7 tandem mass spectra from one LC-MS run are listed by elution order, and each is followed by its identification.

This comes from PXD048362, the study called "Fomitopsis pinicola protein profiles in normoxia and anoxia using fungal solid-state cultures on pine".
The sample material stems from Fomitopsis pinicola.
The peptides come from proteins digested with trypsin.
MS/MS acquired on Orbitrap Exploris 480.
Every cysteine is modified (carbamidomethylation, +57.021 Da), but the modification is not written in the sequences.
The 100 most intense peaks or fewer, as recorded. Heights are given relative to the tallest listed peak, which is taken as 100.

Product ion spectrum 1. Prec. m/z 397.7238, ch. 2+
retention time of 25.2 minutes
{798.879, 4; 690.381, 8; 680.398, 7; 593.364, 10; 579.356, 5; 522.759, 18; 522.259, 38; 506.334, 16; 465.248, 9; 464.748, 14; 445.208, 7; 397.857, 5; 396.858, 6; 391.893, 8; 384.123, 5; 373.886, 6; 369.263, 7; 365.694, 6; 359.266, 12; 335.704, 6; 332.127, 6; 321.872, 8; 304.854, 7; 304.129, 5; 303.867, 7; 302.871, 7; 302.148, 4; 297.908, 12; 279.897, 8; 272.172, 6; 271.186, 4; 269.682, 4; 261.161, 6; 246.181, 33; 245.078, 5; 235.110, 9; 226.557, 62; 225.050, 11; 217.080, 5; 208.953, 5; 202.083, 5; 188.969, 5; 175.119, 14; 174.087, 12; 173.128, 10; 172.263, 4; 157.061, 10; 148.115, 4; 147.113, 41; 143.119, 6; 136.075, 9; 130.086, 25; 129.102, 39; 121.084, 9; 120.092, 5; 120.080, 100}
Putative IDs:
  NSSFIVK	99%
Chemical formula: C36H59N9O11
Explained intensity: 44%
Neutral mass: 793.433 Da
Fragment annotation:
147.113,y1 +K
246.181,y2 +V
359.266,y3 +I
506.334,y4 +F
593.364,y5 +S
680.398,y6 +S
202.083,b2 +NS
129.102,y1-H2O
130.086,y1-NH3
174.087,a2
120.080,F immonium
121.084,F immonium 13C
148.115,y1 13C

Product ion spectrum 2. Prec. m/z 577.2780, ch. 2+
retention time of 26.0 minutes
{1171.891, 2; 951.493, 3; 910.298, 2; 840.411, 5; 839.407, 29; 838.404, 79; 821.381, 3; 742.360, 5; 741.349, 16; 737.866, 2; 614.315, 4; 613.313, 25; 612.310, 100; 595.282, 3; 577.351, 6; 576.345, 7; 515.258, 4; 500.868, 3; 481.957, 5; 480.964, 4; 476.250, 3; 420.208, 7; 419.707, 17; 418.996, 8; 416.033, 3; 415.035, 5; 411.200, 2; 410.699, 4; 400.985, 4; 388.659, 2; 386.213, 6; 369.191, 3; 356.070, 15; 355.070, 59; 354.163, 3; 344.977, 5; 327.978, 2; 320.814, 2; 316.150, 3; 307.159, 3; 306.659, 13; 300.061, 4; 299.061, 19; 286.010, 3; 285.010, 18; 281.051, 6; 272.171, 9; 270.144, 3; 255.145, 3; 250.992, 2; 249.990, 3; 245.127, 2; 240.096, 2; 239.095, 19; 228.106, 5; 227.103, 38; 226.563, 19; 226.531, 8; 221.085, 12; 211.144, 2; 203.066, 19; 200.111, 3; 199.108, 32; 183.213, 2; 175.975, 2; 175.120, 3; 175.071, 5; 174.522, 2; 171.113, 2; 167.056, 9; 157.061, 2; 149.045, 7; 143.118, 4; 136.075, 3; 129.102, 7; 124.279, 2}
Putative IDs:
  SDLPEPENPR	99%
Chemical formula: C48H76N14O19
Explained intensity: 60%
Neutral mass: 1152.541 Da
Fragment annotation:
175.120,y1 +R
272.171,y2 +P
386.213,y3 +N
515.258,y4 +E
612.310,y5 +P
306.659,y5++
741.349,y6 +E
838.404,y7 +P
419.707,y7++
951.493,y8 +L
476.250,y8++
203.066,b2 +SD
316.150,b3 +L
255.145,y2-NH3
369.191,y3-NH3
595.282,y5-NH3
821.381,y7-NH3
410.699,y7-H2O++
175.071,a2
199.108,internal PE-CO
211.144,internal LP
227.103,internal PE
200.111,internal PE-CO 13C
228.106,internal PE 13C
307.159,y5++ 13C
411.200,y7-H2O++ 13C
420.208,y7++ 13C
613.313,y5 13C
614.315,y5 13C2
839.407,y7 13C
840.411,y7 13C2

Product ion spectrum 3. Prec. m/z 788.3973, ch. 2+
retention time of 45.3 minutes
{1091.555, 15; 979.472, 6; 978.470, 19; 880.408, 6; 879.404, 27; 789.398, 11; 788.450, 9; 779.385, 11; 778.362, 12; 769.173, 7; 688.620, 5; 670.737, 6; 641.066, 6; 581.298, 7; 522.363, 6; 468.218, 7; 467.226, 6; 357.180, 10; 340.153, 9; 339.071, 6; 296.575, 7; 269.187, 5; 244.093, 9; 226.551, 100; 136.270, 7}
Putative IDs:
  QDLQLVTGSGDESVK	90%
Chemical formula: C65H110N18O27
Explained intensity: 43%
Neutral mass: 1574.780 Da
Fragment annotation:
778.362,y8
879.404,y9 +T
978.470,y10 +V
1091.555,y11 +L
244.093,b2 +QD
357.180,b3 +L
340.153,b3-NH3
467.226,b4-H2O
581.298,b5-NH3
779.385,precursor-H2O++
880.408,y9 13C
979.472,y10 13C

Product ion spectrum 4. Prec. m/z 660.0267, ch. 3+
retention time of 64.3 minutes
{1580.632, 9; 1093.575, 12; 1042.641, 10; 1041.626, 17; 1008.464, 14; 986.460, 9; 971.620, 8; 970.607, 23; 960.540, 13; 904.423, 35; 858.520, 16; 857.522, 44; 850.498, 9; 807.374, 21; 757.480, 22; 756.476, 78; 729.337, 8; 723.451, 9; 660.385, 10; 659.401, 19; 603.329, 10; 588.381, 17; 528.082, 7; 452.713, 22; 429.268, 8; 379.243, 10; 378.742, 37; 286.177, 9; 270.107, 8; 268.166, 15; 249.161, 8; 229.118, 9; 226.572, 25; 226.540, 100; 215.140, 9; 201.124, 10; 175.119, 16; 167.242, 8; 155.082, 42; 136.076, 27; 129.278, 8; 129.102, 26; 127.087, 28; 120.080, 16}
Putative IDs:
  GPLYEYDVAITPATAIKR	90%
Chemical formula: C91H144N22O27
Explained intensity: 50%
Neutral mass: 1977.058 Da
Fragment annotation:
175.119,y1 +R
588.381,y5
756.476,y7 +PA
378.742,y7++
857.522,y8 +T
429.268,y8++
970.607,y9 +I
1041.626,y10 +A
155.082,b2 +GP
268.166,b3 +L
1008.464,b9
286.177,y5-NH3++
127.087,a2
215.140,internal IT
136.076,Y immonium
379.243,y7++ 13C
757.480,y7 13C
858.520,y8 13C

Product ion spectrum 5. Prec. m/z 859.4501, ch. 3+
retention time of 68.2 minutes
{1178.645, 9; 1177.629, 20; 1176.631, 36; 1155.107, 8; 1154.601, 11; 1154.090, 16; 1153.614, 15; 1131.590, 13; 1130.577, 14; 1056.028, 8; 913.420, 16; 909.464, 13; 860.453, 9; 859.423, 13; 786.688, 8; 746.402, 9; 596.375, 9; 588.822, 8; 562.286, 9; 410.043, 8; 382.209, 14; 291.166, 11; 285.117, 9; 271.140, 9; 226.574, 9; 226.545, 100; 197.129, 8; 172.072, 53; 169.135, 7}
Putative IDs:
  GNVPVNAYQETKVPGIYALGDVSGK	90%
Chemical formula: C115H182N30O37
Explained intensity: 45%
Neutral mass: 2575.328 Da
Fragment annotation:
291.166,y3 +SGK
562.286,y6 +GDV
746.402,y8 +AL
909.464,y9 +Y
1176.631,y12 +PGI
588.822,y12++
1153.614,y22++
172.072,b2 +GN
271.140,b3 +V
169.135,internal VP-CO
197.129,internal VP
382.209,internal PVNA
1177.629,y12 13C

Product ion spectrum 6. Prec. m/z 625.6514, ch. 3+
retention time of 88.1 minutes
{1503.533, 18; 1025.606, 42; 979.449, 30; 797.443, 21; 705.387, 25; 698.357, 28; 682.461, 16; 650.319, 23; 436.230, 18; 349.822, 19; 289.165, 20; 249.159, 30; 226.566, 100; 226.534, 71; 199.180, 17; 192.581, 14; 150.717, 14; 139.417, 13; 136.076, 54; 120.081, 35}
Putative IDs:
  EGHAAALVDDVVYVFGGR	90%
Chemical formula: C84H127N23O26
Explained intensity: 42%
Neutral mass: 1873.932 Da
Fragment annotation:
289.165,y3 +GGR
436.230,y4 +F
698.357,y6 +YV
797.443,y7 +V
705.387,y13++
650.319,b7
979.449,b10 +VDD
120.081,F immonium
136.076,Y immonium

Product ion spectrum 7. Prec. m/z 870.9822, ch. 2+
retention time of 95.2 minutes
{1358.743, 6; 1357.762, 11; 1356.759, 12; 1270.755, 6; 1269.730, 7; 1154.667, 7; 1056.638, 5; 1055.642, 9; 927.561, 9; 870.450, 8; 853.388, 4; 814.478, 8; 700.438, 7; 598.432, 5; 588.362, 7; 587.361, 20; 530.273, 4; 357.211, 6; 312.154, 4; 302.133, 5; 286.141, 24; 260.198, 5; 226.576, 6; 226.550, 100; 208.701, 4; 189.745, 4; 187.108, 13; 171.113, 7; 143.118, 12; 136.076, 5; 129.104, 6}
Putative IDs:
  GIDVSDVQLNLPVMLK	99%
Chemical formula: C77H133N19O24S
Explained intensity: 46%
Neutral mass: 1739.950 Da
Fragment annotation:
260.198,y2 +LK
587.361,y5 +PVM
700.438,y6 +L
814.478,y7 +N
927.561,y8 +L
1055.642,y9 +Q
1269.730,y11 +DV
1356.759,y12 +S
171.113,b2 +GI
286.141,b3 +D
129.104,y1-H2O
143.118,a2
302.133,internal DVS
588.362,y5 13C
1056.638,y9 13C
1357.762,y12 13C